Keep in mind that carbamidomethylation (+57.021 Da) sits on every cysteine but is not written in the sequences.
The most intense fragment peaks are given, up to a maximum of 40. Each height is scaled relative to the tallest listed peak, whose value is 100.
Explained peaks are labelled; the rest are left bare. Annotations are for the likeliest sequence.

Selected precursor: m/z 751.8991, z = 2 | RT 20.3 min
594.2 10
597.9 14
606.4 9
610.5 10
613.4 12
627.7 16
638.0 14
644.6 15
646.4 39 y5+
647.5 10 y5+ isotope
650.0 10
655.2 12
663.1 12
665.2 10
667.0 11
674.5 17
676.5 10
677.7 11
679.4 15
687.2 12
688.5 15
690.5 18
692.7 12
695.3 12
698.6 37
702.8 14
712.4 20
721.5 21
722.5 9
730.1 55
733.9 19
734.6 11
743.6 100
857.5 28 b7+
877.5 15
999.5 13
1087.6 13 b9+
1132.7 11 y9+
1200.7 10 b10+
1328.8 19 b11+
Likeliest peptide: TLRENKDTEIQR - 99%
Elemental formula: C61H107N21O23
Error: -0.8 ppm
Bonds covered: 5 of 11
Neutral mass: 1501.784 Da
Order taken from the database: T1-R3, E4-D7, T8-E9

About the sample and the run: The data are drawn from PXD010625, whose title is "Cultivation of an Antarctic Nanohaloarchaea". Sample conditions: run type: fraction series; organism: Candidatus Nanohaloarchaeum antarcticus with Halorubrum lacusprofundi (enrichment co-culture); material: cells (whole cell protein extract); extract: SDS-PAGE gel slice, in-gel trypsin digest; fraction: gel slice 52-95 kDa. The protease here was trypsin. Source instrument: Orbitrap Fusion Lumos. Expect fragment mass errors of up to 0.5 m/z.